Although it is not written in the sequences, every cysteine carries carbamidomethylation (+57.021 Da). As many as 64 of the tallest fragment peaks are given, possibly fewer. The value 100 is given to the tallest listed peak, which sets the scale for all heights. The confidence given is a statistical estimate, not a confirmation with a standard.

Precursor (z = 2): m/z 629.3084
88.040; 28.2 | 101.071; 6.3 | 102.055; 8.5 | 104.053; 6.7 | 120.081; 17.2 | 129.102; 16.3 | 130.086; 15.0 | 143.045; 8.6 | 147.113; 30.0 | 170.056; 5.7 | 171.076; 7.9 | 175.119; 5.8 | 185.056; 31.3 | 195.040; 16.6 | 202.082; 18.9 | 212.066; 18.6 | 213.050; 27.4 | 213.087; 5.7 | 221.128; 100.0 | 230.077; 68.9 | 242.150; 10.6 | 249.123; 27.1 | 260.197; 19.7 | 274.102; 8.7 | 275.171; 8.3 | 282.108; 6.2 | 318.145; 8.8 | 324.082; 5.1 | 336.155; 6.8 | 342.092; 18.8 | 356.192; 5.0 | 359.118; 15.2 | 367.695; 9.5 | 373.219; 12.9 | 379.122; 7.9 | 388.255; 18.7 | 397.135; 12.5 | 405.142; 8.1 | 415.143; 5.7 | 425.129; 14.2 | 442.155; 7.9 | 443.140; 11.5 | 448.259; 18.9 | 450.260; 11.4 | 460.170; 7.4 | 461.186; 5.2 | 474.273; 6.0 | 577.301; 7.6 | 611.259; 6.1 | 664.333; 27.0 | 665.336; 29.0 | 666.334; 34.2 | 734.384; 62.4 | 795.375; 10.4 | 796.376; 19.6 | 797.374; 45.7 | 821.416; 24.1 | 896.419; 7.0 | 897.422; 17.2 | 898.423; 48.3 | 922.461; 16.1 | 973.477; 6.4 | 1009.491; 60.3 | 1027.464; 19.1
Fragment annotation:
120.08,imm F
175.12,y1
221.13,a2
249.12,b2
318.15,b3-H2O
336.16,b3
356.19,y3-NH3
367.70,y6 2+
373.22,y3
734.38,y6
821.42,y7
922.46,y8
1009.49,y9
Best hit: TFSTSPYTPTR
How sure: 0.99
Modifications: none; Backbone bonds with an ion: 6 of 10; Taxon: Segatella baroniae; Observed mass: 1256.602 Da; Residues whose order the peaks leave open: T1-F2, P6-T8, P9-T10
Probable second peptide in the scan: DNETMSEGMIK, 2+, precursor 627.77. Ions: y1 147.11, b2 230.08, y2 260.20, b3 359.12, y4 448.26, b4 460.17, y5 577.30, y6 664.33, y7 795.38, y8 896.42

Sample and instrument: The sample was obtained from Segatella baroniae B14. Sample conditions: strain: B14; material: cells; medium: M2-B. Proteolysis was carried out with trypsin. Instrument = Q Exactive HF; fragmentation = HCD.